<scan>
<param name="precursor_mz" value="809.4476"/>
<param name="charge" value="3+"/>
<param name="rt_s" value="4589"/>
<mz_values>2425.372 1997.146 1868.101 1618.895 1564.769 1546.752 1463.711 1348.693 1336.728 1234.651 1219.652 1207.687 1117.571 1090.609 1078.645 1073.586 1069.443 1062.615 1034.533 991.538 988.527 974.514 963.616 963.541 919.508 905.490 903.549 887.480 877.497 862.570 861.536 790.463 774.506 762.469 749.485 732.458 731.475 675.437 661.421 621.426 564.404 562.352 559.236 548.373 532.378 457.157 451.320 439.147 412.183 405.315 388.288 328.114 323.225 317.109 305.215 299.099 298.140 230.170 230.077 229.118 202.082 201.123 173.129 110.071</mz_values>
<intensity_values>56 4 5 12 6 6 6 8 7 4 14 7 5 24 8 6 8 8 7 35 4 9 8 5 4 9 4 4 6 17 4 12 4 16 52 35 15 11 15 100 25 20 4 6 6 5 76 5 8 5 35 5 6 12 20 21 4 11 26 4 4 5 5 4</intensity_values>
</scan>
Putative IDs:
1) NDSLEK(tmtpro)VEEDTLQGLK(tmtpro)	0.99
Modified residues: a TMTpro tag on K6 and a TMTpro tag on K16; Formula: C92[13C]14H178N22[15N]4O37; Calculated monoisotopic mass: 2425.3197 Da; Error: +0.5 ppm; Matched intensity: 76%; Taxon: Rattus norvegicus; Order not shown by the fragments: N1-D2
Peak annotations:
* 173.129 = internal SL-CO
* 201.123 = internal SL
* 202.082 = a2
* 229.118 = internal VE
* 230.077 = b2
* 299.099 = b3-H2O
* 305.215 = tag ion
* 317.109 = b3
* 412.183 = b4-H2O
* 451.320 = y1
* 532.378 = internal K(tmtpro)V
* 559.236 = b5
* 562.352 = internal EK(tmtpro)
* 564.404 = y2
* 621.426 = y3
* 661.421 = internal EK(tmtpro)V
* 675.437 = internal LEK(tmtpro)
* 731.475 = y4-H2O
* 732.458 = y4-NH3
* 749.485 = y4
* 762.469 = internal SLEK(tmtpro)
* 774.506 = internal LEK(tmtpro)V
* 790.463 = internal EK(tmtpro)VE
* 862.570 = y5
* 963.541 = a6
* 963.616 = y6
* 974.514 = b6-NH3
* 991.538 = b6
* 1062.615 = a7
* 1073.586 = b7-NH3
* 1078.645 = y7
* 1090.609 = b7
* 1207.687 = y8
* 1219.652 = b8
* 1336.728 = y9
* 1348.693 = b9
* 1463.711 = b10
* 1546.752 = b11-H2O
* 1564.769 = b11
* 1868.101 = y11
* 1997.146 = y12

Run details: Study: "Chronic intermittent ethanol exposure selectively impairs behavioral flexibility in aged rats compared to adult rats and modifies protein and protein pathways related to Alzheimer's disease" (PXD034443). In terms of species, the sample is from Rattus norvegicus. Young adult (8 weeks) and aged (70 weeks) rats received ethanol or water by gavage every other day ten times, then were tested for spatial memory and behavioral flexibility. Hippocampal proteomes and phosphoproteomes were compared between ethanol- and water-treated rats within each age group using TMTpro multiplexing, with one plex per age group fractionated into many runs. Recorded for this sample: material: hippocampus; time: young adult (8 weeks old at start); tmt mix: ethanol gavage and water gavage rats; fraction: 12. Enzyme used for proteolysis: trypsin. The spectra were recorded on Q Exactive HF.